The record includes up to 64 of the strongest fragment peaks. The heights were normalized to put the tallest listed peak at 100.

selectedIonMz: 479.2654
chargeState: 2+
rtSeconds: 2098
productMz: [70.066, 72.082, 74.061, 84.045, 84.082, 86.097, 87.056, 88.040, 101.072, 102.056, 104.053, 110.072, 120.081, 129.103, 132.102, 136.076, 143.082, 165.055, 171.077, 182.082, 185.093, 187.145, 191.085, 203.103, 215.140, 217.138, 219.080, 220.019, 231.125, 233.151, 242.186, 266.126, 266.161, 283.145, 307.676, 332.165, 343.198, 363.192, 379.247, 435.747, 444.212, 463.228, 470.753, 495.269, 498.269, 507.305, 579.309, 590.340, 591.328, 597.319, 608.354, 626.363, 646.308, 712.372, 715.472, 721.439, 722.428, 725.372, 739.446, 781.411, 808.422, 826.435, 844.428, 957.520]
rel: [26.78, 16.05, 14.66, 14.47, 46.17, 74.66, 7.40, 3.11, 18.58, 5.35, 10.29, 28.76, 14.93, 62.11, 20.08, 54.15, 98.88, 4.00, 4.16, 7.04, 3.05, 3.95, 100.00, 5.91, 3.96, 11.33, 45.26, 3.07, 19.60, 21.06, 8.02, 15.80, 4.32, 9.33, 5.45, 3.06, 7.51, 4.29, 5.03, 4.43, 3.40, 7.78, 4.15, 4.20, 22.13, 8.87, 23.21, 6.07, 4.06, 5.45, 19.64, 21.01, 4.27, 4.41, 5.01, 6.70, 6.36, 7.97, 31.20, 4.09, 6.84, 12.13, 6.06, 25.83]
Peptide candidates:
1) SMLKHQTL [99%]
PTMs: none | Formula: C41H72N12O12S | Mass error: +5.1 ppm | Explained intensity: 61% | Cleavages seen: 7 of 7 | Source protein: Large ribosomal subunit protein uL4m (MRPL4, Q9BYD3) | Location: 252-259 | Protein's organism: Homo sapiens | Order not shown by the fragments: none
Marked peaks:
mz,ion
132.102,y1+
233.151,y2+
498.269,y4+
626.363,y5+
739.446,y6+
435.747,y7++
219.080,b2+
332.165,b3+
597.319,b5+
725.372,b6+
363.192,b6++
826.435,b7+
215.140,y2-H2O+
343.198,y3-H2O+
608.354,y5-H2O+
721.439,y6-H2O+
722.428,y6-NH3+
579.309,b5-H2O+
808.422,b7-H2O+
191.085,a2+
470.753,precursor-NH3++
957.520,precursor+
242.186,int. LK
266.126,int. HQ
266.161,int. KH
379.247,int. LKH
495.269,int. KHQT
507.305,int. LKHQ
74.061,imm(T)
84.045,imm(Q-NH3)
84.082,imm(K-NH3)
86.097,imm(L/I)
101.072,imm(Q)
104.053,imm(M)
110.072,imm(H)

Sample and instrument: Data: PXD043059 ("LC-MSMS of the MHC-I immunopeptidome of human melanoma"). Biological source: Homo sapiens. Conditions of this sample: extract: MHC class I immunoprecipitated peptides. Enzyme: none (no digestion step). Spectra were acquired on orbitrap.